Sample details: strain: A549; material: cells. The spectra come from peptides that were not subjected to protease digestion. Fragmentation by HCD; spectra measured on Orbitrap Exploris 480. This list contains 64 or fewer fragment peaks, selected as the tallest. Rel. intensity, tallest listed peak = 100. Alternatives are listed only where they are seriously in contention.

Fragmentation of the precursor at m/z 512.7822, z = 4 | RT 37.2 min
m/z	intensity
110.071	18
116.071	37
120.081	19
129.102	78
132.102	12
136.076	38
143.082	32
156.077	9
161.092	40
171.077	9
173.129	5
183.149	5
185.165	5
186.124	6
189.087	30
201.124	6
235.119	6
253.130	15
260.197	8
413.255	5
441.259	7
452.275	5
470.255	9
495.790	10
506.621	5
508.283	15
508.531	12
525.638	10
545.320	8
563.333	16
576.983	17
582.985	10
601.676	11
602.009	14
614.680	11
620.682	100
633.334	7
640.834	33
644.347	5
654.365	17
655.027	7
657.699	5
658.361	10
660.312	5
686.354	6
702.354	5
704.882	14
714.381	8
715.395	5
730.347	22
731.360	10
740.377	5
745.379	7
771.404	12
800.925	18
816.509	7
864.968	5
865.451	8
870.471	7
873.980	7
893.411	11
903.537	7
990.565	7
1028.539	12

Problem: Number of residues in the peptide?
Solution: The peptide is 20 residues long.

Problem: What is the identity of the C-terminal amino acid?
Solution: The residue is leucine or isoleucine (L/I).

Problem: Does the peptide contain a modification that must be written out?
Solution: No.

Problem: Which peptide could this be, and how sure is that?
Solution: STGDLLRSEVSSGSARGKKL [firm]

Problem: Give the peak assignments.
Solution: y1 (132.102), y2 (260.197), y8 (816.509), y9 (903.537), y9++ (452.275), y10 (990.565), y10++ (495.790), y11++ (545.320), y15+++ (525.638), y16+++ (563.333), y17+++ (601.676), y18+++ (620.682), y19+++ (654.365), b2 (189.087), b2-H2O (171.077), a2 (161.092), precursor-H2O++++ (508.283), precursor-NH3++++ (508.531), y17+++ iso1 (602.009)

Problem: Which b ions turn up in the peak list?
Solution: b2.